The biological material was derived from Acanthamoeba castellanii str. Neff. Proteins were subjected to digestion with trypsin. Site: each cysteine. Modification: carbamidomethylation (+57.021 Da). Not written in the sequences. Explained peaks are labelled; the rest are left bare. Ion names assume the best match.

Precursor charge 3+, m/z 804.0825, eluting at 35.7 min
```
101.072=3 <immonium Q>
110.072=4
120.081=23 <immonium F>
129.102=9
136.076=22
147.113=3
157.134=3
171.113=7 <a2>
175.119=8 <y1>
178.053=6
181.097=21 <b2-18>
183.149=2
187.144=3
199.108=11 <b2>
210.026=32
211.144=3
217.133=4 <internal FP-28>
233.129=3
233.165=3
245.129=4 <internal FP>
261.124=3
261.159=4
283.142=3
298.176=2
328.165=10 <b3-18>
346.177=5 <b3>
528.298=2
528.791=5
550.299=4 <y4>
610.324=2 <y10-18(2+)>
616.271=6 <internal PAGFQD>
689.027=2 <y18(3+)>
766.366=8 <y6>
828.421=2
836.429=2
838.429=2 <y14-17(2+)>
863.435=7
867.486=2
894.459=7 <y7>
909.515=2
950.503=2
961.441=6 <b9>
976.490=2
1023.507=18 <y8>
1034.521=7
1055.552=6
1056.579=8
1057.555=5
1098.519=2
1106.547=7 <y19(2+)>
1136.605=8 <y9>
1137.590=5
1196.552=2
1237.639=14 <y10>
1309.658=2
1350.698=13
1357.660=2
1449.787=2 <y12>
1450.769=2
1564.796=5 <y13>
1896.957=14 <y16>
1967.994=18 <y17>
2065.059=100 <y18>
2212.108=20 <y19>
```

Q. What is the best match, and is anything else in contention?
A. PTFPAGFQDVITIEKTDEVFR
Estimated confidence: 99%